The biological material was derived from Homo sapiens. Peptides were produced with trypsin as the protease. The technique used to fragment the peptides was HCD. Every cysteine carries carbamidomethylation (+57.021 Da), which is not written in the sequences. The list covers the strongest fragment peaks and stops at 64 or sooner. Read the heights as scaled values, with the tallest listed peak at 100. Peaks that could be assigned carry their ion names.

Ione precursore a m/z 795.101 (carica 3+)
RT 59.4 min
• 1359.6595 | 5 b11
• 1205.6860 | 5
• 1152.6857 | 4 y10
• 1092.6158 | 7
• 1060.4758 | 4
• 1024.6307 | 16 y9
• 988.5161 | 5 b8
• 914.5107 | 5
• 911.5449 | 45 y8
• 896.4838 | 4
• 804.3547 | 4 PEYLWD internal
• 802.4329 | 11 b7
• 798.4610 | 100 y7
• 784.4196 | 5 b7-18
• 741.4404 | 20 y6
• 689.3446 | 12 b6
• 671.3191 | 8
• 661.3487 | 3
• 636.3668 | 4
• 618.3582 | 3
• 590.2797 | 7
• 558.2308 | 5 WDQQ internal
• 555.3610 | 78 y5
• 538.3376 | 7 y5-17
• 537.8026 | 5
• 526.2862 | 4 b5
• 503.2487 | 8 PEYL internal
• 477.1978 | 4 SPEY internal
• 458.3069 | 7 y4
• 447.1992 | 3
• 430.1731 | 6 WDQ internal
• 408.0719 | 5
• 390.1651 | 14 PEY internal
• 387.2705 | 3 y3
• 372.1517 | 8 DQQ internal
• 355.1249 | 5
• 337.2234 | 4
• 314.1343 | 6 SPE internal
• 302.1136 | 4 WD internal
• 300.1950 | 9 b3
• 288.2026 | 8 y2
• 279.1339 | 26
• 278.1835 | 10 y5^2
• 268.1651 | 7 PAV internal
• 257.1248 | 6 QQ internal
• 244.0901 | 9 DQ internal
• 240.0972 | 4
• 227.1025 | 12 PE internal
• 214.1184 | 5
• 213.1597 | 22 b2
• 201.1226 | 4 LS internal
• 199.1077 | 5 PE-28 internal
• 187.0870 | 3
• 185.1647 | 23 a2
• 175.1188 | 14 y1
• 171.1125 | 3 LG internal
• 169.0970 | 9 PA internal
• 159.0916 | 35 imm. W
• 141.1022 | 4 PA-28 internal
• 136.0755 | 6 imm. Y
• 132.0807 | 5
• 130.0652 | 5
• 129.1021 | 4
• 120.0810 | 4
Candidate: VLSPEYLWDQQLLGWPAVLR
Confidence in the match: 99%
Formula: C114H171N27O29
Backbone bonds with an ion: 16 of 19
Protein match: Histo-blood group ABO system transferase (ABO, P16442)
Measured neutral mass: 2382.281 Da